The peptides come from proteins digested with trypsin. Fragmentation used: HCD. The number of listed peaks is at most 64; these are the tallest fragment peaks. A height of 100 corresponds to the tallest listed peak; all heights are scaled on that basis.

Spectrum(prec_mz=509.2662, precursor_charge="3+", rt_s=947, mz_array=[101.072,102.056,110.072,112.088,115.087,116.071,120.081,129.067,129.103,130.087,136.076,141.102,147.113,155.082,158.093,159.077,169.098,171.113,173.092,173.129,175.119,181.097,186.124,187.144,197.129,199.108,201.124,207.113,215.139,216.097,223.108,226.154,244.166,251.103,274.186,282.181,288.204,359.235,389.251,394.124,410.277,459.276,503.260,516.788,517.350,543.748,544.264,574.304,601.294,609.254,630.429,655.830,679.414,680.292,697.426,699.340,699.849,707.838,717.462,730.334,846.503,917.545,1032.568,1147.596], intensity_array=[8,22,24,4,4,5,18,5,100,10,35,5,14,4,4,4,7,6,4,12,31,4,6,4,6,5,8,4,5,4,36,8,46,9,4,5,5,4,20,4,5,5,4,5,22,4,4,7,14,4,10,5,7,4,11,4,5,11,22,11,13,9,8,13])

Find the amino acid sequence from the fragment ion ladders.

Neutral precursor mass: 1524.777 Da, from m/z 509.2662 at charge 3+.

y ladder (C-terminus first), start = water + proton (19.018):
y1 175.119: +156.101 = R
y2 288.204: +113.085 = L/I
y3 389.251: +101.047 = T
y4 517.350: +128.099 = K
y5 630.429: +113.079 = L/I
y6 717.462: +87.033 = S
y7 846.503: +129.041 = E
y8 917.545: +71.042 = A
y9 1032.568: +115.023 = D
y10 1147.596: +115.028 = D
Step from the last y ion to MH+: 378.19 = residues left unassigned

Start at 1.007 (a proton) and follow the b series from the N-terminus:
b ion 609.254: +608.247 = residues left unassigned
b ion 680.292: +71.038 = A

Partial sequence: (378.19 Da)DDAESLKTLR. Any L could be I.

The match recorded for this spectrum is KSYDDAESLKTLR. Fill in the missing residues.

Gap 378.19 -> KSY (378.190)
Peptide mass: 1524.778 Da (calculated).

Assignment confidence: 0.99
Peak labels:
102.06,immonium E
112.09,immonium R-NH3
136.08,immonium Y
158.09,y(1)-NH3
175.12,y(1)
181.10,b(3)-H2O++
186.12,y(3)-H2O++
199.11,b(2)-NH3
288.20,y(2)
359.24,y(6)++
389.25,y(3)
394.12,internal YDD
459.28,y(8)++
503.26,precursor-H2O+++
516.79,y(9)++
517.35,y(4)
574.30,y(10)++
609.25,b(5)
630.43,y(5)
655.83,y(11)++
680.29,b(6)
717.46,y(6)
846.50,y(7)
917.55,y(8)
1032.57,y(9)
1147.60,y(10)